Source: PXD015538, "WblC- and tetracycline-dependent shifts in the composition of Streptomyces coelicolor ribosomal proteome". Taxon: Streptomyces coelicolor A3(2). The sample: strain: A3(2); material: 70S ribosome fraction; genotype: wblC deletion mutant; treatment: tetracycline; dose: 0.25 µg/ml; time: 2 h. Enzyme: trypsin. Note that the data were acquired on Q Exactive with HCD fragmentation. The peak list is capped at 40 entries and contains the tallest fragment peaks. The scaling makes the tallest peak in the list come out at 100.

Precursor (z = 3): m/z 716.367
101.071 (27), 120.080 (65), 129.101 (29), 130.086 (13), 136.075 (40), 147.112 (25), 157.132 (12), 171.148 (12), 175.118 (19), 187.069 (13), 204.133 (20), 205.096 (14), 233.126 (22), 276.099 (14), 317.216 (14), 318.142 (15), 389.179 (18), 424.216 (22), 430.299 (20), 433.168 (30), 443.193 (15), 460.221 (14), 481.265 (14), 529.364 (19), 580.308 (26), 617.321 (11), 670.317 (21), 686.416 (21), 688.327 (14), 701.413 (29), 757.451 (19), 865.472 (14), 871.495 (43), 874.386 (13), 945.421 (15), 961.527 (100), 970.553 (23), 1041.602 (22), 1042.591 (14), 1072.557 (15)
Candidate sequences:
1. ELAM(+15.99)QVADALQPYGDVLGLK (very likely)
Modified residues: oxidation on M4 | Organism: Streptomyces coelicolor | Measured neutral mass: 2146.079 Da | Residues the ladder does not order: E1-V6, A7-D8, L10-Q11, P12-Y13, G14-D15, G18-L19
Peak identities:
- 961.527: y9
- 136.075: Imm-Y
- 433.168: int PYGD
- 129.101: y1-H2O
- 701.413: y7
- 101.071: Imm-Q
- 147.112: y1
- 670.317: b6-H2O
- 430.299: y4
- 529.364: y5
- 389.179: int QPY
- 443.193: b4-H2O
- 1072.557: y10-NH3
- 318.142: int PYG
- 945.421: b9
- 460.221: int LAM(+15.99)Q
- 481.265: y9^2
- 688.327: b6
- 276.099: int M(+15.99)Q
- 317.216: y3
- 874.386: b8
- 187.069: int AD
- 130.086: y1-NH3